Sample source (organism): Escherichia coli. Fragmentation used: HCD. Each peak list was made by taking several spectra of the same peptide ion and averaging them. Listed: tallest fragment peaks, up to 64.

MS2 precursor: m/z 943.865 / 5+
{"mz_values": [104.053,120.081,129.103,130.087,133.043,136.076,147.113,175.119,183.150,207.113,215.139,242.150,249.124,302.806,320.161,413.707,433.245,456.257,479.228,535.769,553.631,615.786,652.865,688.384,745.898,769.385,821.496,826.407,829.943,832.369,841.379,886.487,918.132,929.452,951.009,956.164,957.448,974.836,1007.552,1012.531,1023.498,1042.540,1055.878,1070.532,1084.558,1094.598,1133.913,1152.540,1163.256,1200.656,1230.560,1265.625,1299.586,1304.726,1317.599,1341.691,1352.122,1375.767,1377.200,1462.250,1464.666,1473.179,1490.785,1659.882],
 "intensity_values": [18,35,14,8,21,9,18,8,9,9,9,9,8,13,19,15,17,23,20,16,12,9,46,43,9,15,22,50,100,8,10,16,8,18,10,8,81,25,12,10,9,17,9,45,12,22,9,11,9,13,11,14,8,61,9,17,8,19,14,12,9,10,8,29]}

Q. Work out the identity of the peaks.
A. y15²⁺ 829.94; b9 957.45; y11 1304.73; b8 826.41; y11²⁺ 652.87; b10 1070.53; y12²⁺ 688.38; imm F 120.08; y27³⁺ 974.84; b4 456.26; y6 821.50; imm C(cam) 133.04; b9²⁺ 479.23; y12 1375.77; imm M 104.05; y1 147.11; a9 929.45; a10 1042.54; y16²⁺ 886.49; b10²⁺ 535.77; b7 769.39; b8²⁺ 413.71; y1-H2O 129.10; y15³⁺ 553.63; y18²⁺ 1007.55; y30³⁺ 1084.56; b11 1230.56; y28³⁺ 1012.53; y17²⁺ 951.01; y13²⁺ 745.90; b12 1317.60; b11²⁺ 615.79; b13 1464.67; imm Y 136.08; y13 1490.79; y1-NH3 130.09; y25³⁺ 918.13; b12-H2O 1299.59

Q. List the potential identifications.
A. LRGEPSEGMLC(+57.02)SFSELGISDDHNGIIELPADAPIGTDIREYLK (confident)

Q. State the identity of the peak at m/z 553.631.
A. Ion: y15³⁺. m/z: 553.631. Corresponds to the last 15 residues (PADAPIGTDIREYLK), charge 3+.

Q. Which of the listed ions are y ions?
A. y1, y6, y11, y12, y13, y15, y16, y17, y18, y25, y27, y28 and y30.

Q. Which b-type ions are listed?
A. b4, b7, b8, b9, b10, b11, b12 and b13.